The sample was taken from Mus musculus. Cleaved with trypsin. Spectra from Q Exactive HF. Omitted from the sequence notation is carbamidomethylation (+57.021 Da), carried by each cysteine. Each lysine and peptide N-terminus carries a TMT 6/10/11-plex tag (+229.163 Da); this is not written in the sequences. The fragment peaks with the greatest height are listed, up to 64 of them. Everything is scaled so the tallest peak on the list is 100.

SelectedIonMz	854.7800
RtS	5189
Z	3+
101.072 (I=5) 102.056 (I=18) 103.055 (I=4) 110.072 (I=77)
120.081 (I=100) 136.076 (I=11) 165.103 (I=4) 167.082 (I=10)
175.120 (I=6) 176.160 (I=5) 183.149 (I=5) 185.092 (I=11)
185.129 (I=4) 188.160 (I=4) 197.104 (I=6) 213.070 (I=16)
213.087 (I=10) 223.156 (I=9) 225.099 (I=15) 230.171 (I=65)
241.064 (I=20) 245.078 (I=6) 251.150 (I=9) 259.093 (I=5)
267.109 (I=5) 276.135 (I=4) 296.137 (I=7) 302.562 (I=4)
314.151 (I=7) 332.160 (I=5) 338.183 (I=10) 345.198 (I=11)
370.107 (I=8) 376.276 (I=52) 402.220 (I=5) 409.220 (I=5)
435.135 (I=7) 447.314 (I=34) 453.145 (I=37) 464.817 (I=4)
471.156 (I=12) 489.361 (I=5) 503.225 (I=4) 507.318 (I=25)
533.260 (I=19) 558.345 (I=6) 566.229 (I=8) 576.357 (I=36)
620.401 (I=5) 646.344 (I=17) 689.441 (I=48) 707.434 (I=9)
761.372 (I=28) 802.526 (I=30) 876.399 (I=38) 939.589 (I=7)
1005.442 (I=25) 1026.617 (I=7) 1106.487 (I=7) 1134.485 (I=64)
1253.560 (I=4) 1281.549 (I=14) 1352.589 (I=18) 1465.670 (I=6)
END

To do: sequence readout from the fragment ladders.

Precursor m/z 854.7800 at 3+ works out to 2561.318 Da neutral mass.

y series (read from the C-terminus; start 19.018, water plus a proton):
y1 376.276: +357.258 = K(+229.16)
y2 447.314: +71.038 = A
y3 576.357: +129.043 = E
y4 689.441: +113.084 = L/I
y5 802.526: +113.085 = L/I
y6 939.589: +137.063 = H
y7 1026.617: +87.028 = S
Gap from the last y ion to MH+: 1535.71 = residues left unassigned

b series, N-terminal end first, starting from the mass of a proton (1.007):
b1 345.198: +344.191 = D with the terminal +229.16
b2 402.220: +57.022 = G
b3 533.260: +131.040 = M
b4 646.344: +113.084 = L/I
b5 761.372: +115.028 = D
b6 876.399: +115.027 = D
b7 1005.442: +129.043 = E
b8 1134.485: +129.043 = E
b9 1281.549: +147.064 = F
b10 1352.589: +71.040 = A
b11 1465.670: +113.081 = L/I

b 1465.670 plus y 1026.617 differs from the neutral mass plus two protons by 71.05 = A

The match is DGMLDDEEFALASHLIEAK (calculated mass 2561.309 Da). Caveat: nothing in these steps tells L from I.

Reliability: very strong
Annotated peaks: E immonium 102.056 | H immonium 110.072 | F immonium 120.081 | AL internal 185.129 | SH-CO internal 197.104 | HL-CO internal 223.156 | SH internal 225.099 | whole tag 230.171 | DE internal 245.078 | HL internal 251.150 | EE internal 259.093 | ASH internal 296.137 | SHL internal 338.183 | b1 345.198 | y1 376.276 | b2 402.220 | LASH internal 409.220 | y2 447.314 | b3 533.260 | y3-H2O 558.345 | y3 576.357 | b4 646.344 | y4 689.441 | b5 761.372 | y5 802.526 | b6 876.399 | y6 939.589 | b7 1005.442 | y7 1026.617 | a8 1106.487 | b8 1134.485 | a9 1253.560 | b9 1281.549 | b10 1352.589 | b11 1465.670